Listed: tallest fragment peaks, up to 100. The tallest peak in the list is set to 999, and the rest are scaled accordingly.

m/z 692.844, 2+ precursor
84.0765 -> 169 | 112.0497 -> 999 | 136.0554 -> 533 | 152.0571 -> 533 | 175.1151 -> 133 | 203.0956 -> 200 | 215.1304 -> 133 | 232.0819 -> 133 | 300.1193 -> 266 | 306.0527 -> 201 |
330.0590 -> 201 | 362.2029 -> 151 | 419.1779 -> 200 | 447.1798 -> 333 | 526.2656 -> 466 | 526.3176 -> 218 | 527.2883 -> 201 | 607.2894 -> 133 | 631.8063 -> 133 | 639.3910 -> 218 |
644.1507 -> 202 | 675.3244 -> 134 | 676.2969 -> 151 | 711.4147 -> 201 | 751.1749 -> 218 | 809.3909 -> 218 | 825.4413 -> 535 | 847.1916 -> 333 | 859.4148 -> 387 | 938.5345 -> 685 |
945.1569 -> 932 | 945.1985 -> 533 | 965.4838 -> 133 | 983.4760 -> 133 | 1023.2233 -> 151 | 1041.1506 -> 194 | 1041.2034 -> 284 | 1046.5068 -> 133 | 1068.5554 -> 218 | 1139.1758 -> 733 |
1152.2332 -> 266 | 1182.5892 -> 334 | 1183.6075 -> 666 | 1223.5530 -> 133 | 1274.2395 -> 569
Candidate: TTDELDAIFFGR
Match probability: 90%
Competing matches: n/a
Modifications: none
Organism: Escherichia coli
Neutral mass: 1383.673 Da
Order taken from the database: D3-E4, D6-I8, F9-R12
Fragment matches:
825.4413	y7
1182.5892	y10
447.1798	b4
859.4148	b8
300.1193	b3-H2O
419.1779	a4

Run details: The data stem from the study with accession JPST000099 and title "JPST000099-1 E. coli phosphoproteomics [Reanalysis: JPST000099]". The sample was obtained from Escherichia coli. The protease here was trypsin. Source instrument: TripleTOF 5600.